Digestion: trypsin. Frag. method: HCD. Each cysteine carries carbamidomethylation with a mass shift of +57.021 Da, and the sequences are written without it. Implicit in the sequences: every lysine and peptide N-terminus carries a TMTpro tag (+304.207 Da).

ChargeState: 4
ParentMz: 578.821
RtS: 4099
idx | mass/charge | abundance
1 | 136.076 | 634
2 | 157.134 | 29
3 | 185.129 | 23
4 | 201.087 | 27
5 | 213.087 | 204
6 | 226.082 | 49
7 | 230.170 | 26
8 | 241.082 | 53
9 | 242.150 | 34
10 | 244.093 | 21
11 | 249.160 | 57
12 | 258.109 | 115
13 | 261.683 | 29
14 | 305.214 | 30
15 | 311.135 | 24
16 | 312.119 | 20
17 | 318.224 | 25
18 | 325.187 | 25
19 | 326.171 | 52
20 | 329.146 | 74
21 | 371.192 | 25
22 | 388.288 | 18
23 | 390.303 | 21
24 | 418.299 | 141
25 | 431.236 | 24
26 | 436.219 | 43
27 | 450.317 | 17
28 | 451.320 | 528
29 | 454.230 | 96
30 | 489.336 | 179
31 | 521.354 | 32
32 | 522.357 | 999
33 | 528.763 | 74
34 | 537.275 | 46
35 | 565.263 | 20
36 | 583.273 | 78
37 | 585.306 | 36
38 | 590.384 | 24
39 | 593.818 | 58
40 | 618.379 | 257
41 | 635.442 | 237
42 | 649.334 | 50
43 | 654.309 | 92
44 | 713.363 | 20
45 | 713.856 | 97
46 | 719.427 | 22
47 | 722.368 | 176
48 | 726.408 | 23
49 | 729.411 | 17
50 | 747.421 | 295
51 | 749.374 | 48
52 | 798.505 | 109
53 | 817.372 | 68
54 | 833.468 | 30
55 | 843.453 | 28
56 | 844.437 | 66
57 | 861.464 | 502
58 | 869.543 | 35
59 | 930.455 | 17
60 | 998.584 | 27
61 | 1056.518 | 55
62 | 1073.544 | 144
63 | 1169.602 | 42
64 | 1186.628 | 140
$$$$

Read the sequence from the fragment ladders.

The neutral mass of the precursor (m/z 578.821, 4+) is 2311.255 Da.

y ions, from the C-terminus, starting at water plus a proton (19.018):
y1 451.320: +432.302 = K(+304.21)
y2 522.357: +71.037 = A
y3 635.442: +113.085 = L/I
y4 798.505: +163.063 = Y
y5 869.543: +71.038 = A
y6 998.584: +129.041 = E
From the end of the y ladder to the whole peptide (MH+): 1313.68 = residues not identified by this step

b series read N-terminus first; origin at a proton (1.007):
b1 418.299: +417.292 = L/I with the terminal +304.21
b2 489.336: +71.037 = A
b3 618.379: +129.043 = E
b4 747.421: +129.042 = E
b5 861.464: +114.043 = N
b7 1073.544: +212.080 = possibly D + P (order not shown)
b8 1186.628: +113.084 = L/I

Across the two ladders, b 1186.628 to the complement of y 998.584: 128.06 = Q

These steps get as far as LAEEN[212.080 Da]LQEAYLAK, leaving the gaps open. I and L are not distinguished.

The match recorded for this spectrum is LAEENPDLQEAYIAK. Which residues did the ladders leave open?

212.080 Da is PD, whose residues add up to 212.080.
Whole peptide: calculated 2311.256 Da, measured 2311.255.

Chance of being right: 99%
Labelled peaks: 451.32 y1, 522.36 y2, 261.68 y2^2, 635.44 y3, 318.22 y3^2, 798.51 y4, 869.54 y5, 998.58 y6, 726.41 y10^2, 418.30 b1, 489.34 b2, 618.38 b3, 747.42 b4, 861.46 b5, 1073.54 b7, 1186.63 b8, 729.41 b4-H2O, 843.45 b5-H2O, 844.44 b5-NH3, 1056.52 b7-NH3, 1169.60 b8-NH3, 390.30 a1, 590.38 a3, 719.43 a4, 833.47 a5, 157.13 IA-CO internal, 185.13 IA internal, 201.09 AE internal, 213.09 PD internal, 226.08 EN-H2O internal, 242.15 LQ internal, 244.09 EN internal, 258.11 QE internal, 311.14 QEA-H2O internal, 326.17 PDL internal, 329.15 QEA internal, 371.19 LQE internal, 454.23 PDLQ internal, 583.27 PDLQE internal, 654.31 PDLQEA internal, 136.08 Imm-Y, 305.21 whole tag